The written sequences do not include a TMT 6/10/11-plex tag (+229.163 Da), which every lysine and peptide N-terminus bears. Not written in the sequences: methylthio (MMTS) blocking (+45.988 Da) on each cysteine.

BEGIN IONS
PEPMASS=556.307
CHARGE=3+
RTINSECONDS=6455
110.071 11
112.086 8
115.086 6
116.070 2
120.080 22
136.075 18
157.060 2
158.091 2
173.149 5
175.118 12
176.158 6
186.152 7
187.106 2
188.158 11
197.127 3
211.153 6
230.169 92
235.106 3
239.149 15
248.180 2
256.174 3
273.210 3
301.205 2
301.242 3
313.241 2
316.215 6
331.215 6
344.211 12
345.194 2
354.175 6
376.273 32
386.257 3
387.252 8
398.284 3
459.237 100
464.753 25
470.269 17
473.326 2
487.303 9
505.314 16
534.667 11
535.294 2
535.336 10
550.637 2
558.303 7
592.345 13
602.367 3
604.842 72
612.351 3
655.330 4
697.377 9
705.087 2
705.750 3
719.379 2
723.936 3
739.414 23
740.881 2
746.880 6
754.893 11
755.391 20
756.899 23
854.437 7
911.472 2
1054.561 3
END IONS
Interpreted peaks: 112.09 = imm. R-NH3, 120.08 = imm. F, 230.17 = cleaved tag, 235.11 = int FS, 256.17 = int VR, 316.22 = a(1)+, 344.21 = b(1)+, 376.27 = y(1)+, 459.24 = b(2)+, 464.75 = b(6)++, 470.27 = int DVRV, 487.30 = y(2)-H2O+, 505.31 = y(2)+, 558.30 = b(3)+, 592.35 = y(3)+, 604.84 = y(8)++, 697.38 = b(4)-NH3+, 739.41 = y(4)+, 854.44 = y(5)+, 911.47 = b(6)-NH3+
Ranking:
- NDVRVDFSEK, secure, 99%
Modified residues: only the fixed ones; Formula: C67[13C]8H121N17[15N]2O23; Intensity explained: 65%; Bond coverage: 8 of 9; Species: Rattus norvegicus; Precursor neutral mass: 1665.899 Da

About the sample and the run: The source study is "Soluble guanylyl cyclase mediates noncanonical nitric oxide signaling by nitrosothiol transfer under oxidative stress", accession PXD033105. Species listed for the study: Mus musculus and Rattus norvegicus. Digestion was done with trypsin. Recorded on Q Exactive HF.